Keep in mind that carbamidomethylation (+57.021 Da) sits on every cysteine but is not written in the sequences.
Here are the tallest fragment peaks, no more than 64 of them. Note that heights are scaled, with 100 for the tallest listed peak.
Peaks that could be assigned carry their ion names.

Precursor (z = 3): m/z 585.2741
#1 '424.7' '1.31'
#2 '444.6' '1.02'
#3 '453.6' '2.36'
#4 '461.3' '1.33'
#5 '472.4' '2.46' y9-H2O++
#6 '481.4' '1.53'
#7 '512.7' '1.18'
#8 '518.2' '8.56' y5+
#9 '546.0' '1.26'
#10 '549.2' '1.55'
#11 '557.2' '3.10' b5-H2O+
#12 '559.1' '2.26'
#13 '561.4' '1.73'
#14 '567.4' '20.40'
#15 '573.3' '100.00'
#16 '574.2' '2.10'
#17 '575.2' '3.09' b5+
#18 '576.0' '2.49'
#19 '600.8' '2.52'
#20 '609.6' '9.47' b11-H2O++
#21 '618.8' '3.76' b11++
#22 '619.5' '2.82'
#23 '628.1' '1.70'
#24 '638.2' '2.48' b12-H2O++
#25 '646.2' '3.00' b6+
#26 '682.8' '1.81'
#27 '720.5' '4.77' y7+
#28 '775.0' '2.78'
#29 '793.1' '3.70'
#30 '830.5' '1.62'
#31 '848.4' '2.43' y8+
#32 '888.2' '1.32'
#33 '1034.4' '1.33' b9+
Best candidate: EAMNEAFLQTTGAENK (prob. 99%)
PTMs: none | Calculated mass: 1752.7989 Da | Precursor mass error: +0.9 ppm | Intensity explained: 22% | Backbone bonds with an ion: 5 of 15 | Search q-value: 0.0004 | Measured neutral mass: 1752.800 Da

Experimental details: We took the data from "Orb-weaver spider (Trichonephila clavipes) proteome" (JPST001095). The sample analysed here came from Trichonephila clavipes. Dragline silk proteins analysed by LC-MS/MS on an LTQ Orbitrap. Experimental condition: material: dragline silk. Digestion protease: trypsin. Instrument = LTQ Orbitrap. MS2 resolution: low (0.5 m/z tolerance).